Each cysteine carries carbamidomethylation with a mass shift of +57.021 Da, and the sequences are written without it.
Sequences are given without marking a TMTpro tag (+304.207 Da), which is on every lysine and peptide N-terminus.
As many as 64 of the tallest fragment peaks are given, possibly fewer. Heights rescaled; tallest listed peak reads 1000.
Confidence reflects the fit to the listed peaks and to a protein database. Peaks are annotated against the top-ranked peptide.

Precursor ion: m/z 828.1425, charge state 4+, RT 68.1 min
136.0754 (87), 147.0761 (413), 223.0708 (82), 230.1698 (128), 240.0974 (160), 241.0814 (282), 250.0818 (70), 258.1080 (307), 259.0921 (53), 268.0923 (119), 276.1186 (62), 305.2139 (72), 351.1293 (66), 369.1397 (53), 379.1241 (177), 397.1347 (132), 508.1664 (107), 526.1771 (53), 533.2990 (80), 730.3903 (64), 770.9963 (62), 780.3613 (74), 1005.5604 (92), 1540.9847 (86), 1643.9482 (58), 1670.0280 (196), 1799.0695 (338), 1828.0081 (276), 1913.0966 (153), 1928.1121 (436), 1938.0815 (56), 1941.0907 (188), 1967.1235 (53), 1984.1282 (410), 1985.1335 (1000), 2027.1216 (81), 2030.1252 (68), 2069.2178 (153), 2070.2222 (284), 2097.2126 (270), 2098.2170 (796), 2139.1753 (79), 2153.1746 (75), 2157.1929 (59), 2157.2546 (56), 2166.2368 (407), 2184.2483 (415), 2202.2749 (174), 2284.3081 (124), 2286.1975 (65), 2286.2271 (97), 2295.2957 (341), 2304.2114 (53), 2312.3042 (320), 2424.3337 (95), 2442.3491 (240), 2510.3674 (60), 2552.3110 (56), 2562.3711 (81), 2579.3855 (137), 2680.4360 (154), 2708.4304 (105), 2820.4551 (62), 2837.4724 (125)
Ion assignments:
147.0761,y1 +Q
276.1186,y2 +E
1540.9847,b5
770.9963,b5 2+
1670.0280,b6 +E
1799.0695,b7 +E
1928.1121,b8 +E
1985.1335,b9 +G
2098.2170,b10 +I
2442.3491,b13 +SQE
258.1080,y2-H2O
259.0921,y2-NH3
1967.1235,b9-H2O
2295.2957,b12-H2O
2424.3337,b13-H2O
2070.2222,a10
305.2139,intact tag
Ranked matches:
  KLEKEEEEGISQES[Phospho]S[Phospho]EEEQ: uncertain, 40%
  KLEKEEEEGIS[Phospho]QESS[Phospho]EEEQ: outside chance, 30%
  KLEKEEEEGIS[Phospho]QES[Phospho]SEEEQ: outside chance, 25%
The peaks do not settle the modification site.
Precursor neutral mass: 3308.541 Da

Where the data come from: The sample is from Mus musculus. Experimental condition: material: chondrocytes; extract: phosphopeptide enriched (Fe-NTA); fraction: 08. The enzyme used for digestion was trypsin. These spectra were measured on Orbitrap Fusion Lumos.